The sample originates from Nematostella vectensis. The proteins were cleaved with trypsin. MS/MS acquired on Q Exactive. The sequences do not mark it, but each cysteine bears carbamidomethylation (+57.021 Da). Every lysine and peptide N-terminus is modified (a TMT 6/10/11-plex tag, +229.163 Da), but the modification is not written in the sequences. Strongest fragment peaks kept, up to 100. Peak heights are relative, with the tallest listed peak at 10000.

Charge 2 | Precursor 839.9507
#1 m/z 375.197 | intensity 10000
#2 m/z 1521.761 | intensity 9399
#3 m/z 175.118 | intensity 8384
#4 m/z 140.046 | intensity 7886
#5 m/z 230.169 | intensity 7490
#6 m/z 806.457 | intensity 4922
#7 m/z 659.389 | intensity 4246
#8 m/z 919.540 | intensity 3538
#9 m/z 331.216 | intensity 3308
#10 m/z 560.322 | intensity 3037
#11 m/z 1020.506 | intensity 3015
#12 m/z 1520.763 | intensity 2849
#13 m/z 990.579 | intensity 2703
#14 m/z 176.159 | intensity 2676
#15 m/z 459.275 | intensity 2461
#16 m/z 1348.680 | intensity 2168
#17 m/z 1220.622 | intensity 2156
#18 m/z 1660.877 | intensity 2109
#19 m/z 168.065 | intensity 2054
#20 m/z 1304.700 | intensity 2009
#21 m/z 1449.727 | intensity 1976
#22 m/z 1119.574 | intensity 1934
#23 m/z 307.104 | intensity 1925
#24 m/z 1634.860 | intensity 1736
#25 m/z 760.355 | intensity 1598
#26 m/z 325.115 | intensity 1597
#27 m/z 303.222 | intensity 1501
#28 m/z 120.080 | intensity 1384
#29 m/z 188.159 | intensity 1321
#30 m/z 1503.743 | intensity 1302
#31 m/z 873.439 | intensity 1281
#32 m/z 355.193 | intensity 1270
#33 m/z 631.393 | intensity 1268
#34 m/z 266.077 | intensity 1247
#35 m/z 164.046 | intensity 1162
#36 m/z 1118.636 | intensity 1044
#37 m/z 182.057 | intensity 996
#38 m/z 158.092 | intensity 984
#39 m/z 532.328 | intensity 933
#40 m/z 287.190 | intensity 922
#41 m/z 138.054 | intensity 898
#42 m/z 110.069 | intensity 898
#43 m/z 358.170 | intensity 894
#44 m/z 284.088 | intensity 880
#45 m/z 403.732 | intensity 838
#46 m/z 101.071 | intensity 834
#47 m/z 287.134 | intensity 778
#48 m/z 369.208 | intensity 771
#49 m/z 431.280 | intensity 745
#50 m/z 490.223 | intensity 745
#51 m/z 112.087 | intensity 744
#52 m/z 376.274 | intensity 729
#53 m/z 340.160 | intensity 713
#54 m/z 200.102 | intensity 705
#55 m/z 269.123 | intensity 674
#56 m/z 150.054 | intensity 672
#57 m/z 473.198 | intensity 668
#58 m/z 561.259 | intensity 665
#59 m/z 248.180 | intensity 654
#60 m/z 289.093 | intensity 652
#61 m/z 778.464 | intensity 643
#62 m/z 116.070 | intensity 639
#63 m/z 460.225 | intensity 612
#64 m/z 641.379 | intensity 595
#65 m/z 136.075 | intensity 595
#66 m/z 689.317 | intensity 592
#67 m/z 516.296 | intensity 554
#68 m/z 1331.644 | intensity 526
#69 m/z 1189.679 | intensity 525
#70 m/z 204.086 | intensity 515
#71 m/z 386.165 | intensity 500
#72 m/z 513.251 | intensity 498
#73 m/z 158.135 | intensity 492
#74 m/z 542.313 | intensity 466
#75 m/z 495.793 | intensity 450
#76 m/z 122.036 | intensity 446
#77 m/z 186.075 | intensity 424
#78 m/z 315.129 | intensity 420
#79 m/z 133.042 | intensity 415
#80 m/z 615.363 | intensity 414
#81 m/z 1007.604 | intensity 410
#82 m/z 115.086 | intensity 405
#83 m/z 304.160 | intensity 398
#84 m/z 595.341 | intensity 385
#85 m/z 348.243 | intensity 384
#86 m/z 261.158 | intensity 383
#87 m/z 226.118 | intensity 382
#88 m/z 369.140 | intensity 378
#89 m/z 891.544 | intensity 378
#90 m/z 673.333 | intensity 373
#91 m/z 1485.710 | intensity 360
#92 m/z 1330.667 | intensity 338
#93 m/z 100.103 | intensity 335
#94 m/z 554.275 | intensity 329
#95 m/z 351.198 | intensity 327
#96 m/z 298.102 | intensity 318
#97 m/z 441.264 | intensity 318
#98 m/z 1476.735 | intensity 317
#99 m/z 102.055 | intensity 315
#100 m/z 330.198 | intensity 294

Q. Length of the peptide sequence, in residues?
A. It contains 13 residues.

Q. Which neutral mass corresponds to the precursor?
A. That works out to 1677.887 Da: (m/z − 1.00728) × 2.

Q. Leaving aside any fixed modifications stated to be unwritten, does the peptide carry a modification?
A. No modification to report.

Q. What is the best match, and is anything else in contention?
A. TQTVFLAQADAER
P(correct): 0.99

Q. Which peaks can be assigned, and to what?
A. y3 = 375.197 | y1 = 175.118 | tag ion = 230.169 | b5 = 806.457 | b4 = 659.389 | b6 = 919.540 | b1 = 331.216 | b3 = 560.322 | y9 = 1020.506 | b7 = 990.579 | b2 = 459.275 | y12 = 1348.680 | y11 = 1220.622 | b10 = 1304.700 | y10 = 1119.574 | y7 = 760.355 | a1 = 303.222 | imm. F = 120.080 | y8 = 873.439 | a4 = 631.393 | b8 = 1118.636 | y1-NH3 = 158.092 | a3 = 532.328 | y3-NH3 = 358.170 | imm. Q = 101.071 | y2-NH3 = 287.134 | a2 = 431.280 | y4 = 490.223 | imm. R-NH3 = 112.087 | AQ internal = 200.102 | y4-NH3 = 473.198 | y5 = 561.259 | a5 = 778.464 | b4-H2O = 641.379 | y6 = 689.317 | y12-NH3 = 1331.644 | b9 = 1189.679 | AQAD internal = 386.165 | b3-H2O = 542.313 | QAD internal = 315.129 | y2 = 304.160 | FL internal = 261.158 | a6 = 891.544 | y12-H2O = 1330.667 | b2-H2O = 441.264 | imm. E = 102.055